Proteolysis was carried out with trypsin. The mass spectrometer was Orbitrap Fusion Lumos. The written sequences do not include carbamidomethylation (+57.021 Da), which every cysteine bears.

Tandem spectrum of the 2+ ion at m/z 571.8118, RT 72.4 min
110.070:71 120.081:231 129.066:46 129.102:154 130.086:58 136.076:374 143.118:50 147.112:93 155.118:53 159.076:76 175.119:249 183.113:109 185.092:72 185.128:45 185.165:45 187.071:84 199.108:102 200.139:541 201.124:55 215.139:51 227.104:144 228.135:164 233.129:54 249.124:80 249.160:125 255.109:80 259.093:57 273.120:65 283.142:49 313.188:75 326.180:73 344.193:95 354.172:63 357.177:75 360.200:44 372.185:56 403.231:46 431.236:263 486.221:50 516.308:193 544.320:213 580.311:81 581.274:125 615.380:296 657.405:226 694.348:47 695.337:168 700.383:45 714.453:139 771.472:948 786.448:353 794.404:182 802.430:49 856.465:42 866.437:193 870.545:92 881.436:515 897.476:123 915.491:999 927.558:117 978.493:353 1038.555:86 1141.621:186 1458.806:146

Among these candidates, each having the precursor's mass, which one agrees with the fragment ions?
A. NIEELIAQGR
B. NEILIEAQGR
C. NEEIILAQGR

A
Count the b and y ions that match: 10 for A, 5 for B and 6 for C.

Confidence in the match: near certain, 99%
Marked peaks:
915.491,y8
200.139,a2
786.448,y7
431.236,y4
175.119,y1
657.405,y6
544.320,y5
228.135,b2
897.476,y8-H2O
357.177,b3
313.188,internal IAQ
486.221,b4
360.200,y3
Probably mixed in: AGSGVGVVLLDR [z=2] - b2 129.066, b4 273.120, y3 403.231, y5 615.380, y6 714.453, y7 771.472, y8 870.545, y9 927.558